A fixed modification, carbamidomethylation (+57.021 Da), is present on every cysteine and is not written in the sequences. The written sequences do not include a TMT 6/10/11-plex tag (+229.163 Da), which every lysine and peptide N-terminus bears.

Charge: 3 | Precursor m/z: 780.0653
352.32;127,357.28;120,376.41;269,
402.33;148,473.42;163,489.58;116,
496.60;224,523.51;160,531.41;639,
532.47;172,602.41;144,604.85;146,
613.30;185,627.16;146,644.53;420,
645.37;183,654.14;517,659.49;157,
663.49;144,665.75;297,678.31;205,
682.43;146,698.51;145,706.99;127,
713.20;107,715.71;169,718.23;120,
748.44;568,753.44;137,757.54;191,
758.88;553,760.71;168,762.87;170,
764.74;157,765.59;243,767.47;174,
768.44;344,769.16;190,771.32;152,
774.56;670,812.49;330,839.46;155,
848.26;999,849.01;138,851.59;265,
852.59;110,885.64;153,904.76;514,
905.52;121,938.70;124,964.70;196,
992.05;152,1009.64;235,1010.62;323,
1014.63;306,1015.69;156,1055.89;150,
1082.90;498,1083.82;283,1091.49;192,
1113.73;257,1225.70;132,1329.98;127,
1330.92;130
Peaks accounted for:
402.33 → y3+ +NLR
531.41 → y4+ +E
644.53 → y5+ +I
757.54 → y6+ +I
885.64 → y7+ +Q
1014.63 → y8+ +E
1113.73 → y9+ +V
1010.62 → b7+
1225.70 → b9+ +NT
613.30 → b9++
848.26 → b13++
904.76 → b14++ +I
1082.90 → b17++ +ENL
654.14 → b10-H2O++
774.56 → parent-H2O+++
532.47 → y4+ isotope
645.37 → y5+ isotope
1015.69 → y8+ isotope
Proposed peptides:
- IN(deam)SCFSANTVEQIIENLR - possible, 45%
- INSCFSAN(deam)TVEQIIENLR - possible, 45%
The fragments leave the site open.
From protein: 3-hydroxyisobutyryl-CoA hydrolase, mitochondrial (Hibch, Q8QZS1)
Protein positions: 267-284
Protein's organism: Mus musculus

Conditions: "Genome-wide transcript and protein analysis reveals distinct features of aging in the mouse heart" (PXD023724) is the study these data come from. The sample under study is from Mus musculus. Conditions of this sample: strain: Diversity Outbred; material: heart; mixed in run: 10 mice of ages 6, 12 and 18 months, both sexes. Enzyme used for proteolysis: trypsin. Acquired on Orbitrap Fusion with CID. Fragment masses are of low resolution, good to about 0.5 m/z.